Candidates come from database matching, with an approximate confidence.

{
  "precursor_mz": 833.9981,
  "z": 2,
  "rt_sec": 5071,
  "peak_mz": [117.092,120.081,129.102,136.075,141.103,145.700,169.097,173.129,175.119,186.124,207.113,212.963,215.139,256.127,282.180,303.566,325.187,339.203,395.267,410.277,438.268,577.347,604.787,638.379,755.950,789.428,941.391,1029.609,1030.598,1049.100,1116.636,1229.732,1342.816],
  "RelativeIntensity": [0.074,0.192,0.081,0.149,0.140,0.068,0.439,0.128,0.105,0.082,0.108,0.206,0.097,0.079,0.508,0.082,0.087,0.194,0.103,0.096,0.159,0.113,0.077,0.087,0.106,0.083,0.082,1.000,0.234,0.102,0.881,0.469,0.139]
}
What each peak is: 175.12 y1+ +R, 577.35 y5+, 1029.61 y9+, 1116.64 y10+ +S, 1229.73 y11+ +L, 1342.82 y12+ +L, 755.95 y14++ +PA, 325.19 b4+, 438.27 b5+ +L, 638.38 b7+ +LS, 129.10 a2+, 410.28 a5+, 141.10 internal PA-CO, 169.10 internal PA, 282.18 internal PAL, 395.27 internal PALL, 120.08 imm F
Sequences that fit:
  GVPALLSPELLFALAR | 0.90
Chemical formula: C79H131N19O20
Calculated mass: 1665.9818 Da
Intensity explained: 72%
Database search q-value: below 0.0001
Neutral mass: 1665.982 Da
Stretches of unproven order: G1-V2, P3-A4, P8-L11, F12-A15

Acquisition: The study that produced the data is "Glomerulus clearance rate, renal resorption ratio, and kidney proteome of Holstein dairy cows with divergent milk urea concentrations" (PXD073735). Sample: Bos taurus. Conditions of this sample: strain: German Holstein; material: kidney cortex and medulla; medium: total mixed ration, 15% crude protein. The peptides come from proteins digested with trypsin. MS used: Q Exactive HF.